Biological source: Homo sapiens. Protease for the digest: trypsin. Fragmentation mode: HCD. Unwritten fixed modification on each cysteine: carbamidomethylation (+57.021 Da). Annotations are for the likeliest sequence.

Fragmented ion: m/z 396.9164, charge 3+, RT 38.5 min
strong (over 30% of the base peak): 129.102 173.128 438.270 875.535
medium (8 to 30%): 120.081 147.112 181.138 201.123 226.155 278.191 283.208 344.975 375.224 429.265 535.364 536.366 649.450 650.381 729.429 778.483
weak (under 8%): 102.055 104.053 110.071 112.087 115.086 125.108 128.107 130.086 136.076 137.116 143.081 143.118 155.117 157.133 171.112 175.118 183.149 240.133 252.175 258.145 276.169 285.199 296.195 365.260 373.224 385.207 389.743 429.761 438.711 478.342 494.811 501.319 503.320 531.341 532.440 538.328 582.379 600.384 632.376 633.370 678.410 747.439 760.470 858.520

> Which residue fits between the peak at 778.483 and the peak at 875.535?
gap=97.052; residue=proline (P); residue mass=97.053

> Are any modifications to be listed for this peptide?
No.

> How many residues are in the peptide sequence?
Number of residues: 10.

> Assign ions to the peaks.
147.112: y_1 +K, 375.224: y_3 +VE, 503.320: y_4 +K, 650.381: y_5 +F, 778.483: y_6 +K, 389.743: y_6++, 875.535: y_7 +P, 438.270: y_7++, 494.811: y_8++ +I, 538.328: y_9++ +S, 201.123: b_2 +LS, 129.102: y_1-H2O, 130.086: y_1-NH3, 258.145: y_2-H2O, 632.376: y_5-H2O, 760.470: y_6-H2O, 429.265: y_7-H2O++, 429.761: y_7-NH3++, 296.195: b_3-H2O, 173.128: a_2, 226.155: int. PK, 276.169: int. KF, 373.224: int. PKF, 501.319: int. PKFK, 600.384: int. PKFKV, 729.429: int. PKFKVE, 102.055: imm E, 120.081: imm F

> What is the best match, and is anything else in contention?
LSIPKFKVEK
Match probability: 99%
Next best: n/a

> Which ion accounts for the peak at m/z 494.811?
m/z 494.811 is y_8++: the last 8 residues (IPKFKVEK), charge 2+.